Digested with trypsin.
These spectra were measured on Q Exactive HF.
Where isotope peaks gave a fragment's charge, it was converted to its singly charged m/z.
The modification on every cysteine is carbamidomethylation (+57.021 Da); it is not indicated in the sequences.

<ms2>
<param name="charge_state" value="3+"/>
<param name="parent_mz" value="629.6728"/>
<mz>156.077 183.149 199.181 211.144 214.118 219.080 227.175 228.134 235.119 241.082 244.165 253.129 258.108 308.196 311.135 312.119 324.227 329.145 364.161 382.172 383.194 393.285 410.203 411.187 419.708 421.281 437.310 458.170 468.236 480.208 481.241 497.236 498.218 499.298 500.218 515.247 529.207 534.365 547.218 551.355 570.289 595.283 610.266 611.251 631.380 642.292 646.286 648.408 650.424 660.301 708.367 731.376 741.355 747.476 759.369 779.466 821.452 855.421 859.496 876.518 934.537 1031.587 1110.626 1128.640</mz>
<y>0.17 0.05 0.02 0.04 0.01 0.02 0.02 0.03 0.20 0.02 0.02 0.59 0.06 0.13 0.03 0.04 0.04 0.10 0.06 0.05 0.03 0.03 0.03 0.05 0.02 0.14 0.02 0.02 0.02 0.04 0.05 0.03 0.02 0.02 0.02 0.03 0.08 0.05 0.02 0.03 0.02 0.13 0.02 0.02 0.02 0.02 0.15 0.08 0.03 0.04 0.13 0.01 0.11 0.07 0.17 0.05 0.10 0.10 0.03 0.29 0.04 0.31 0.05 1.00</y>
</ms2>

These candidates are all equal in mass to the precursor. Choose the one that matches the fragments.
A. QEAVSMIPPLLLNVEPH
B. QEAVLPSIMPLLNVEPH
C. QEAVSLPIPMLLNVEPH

QEAVSMIPPLLLNVEPH, candidate A.

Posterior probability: 0.99
Peak labels: {"156.08": "y1", "253.13": "y2", "382.17": "y3", "481.24": "y4", "595.28": "y5", "708.37": "y6", "821.45": "y7", "934.54": "y8", "1031.59": "y9", "1128.64": "y10", "258.11": "b2", "329.15": "b3", "515.25": "b5", "646.29": "b6", "759.37": "b7", "235.12": "y2-H2O", "364.16": "y3-H2O", "1110.63": "y10-H2O", "241.08": "b2-NH3", "311.14": "b3-H2O", "312.12": "b3-NH3", "410.20": "b4-H2O", "411.19": "b4-NH3", "497.24": "b5-H2O", "498.22": "b5-NH3", "741.36": "b7-H2O", "731.38": "a7", "183.15": "internal IP-CO", "199.18": "internal LL-CO", "211.14": "internal IP", "214.12": "internal NV", "219.08": "internal SM", "227.18": "internal LL", "228.13": "internal LN", "308.20": "internal IPP", "324.23": "internal PLL", "421.28": "internal IPPL", "437.31": "internal PLLL", "534.37": "internal PPLLL", "551.36": "internal PLLLN", "648.41": "internal PPLLLN", "650.42": "internal PLLLNV"}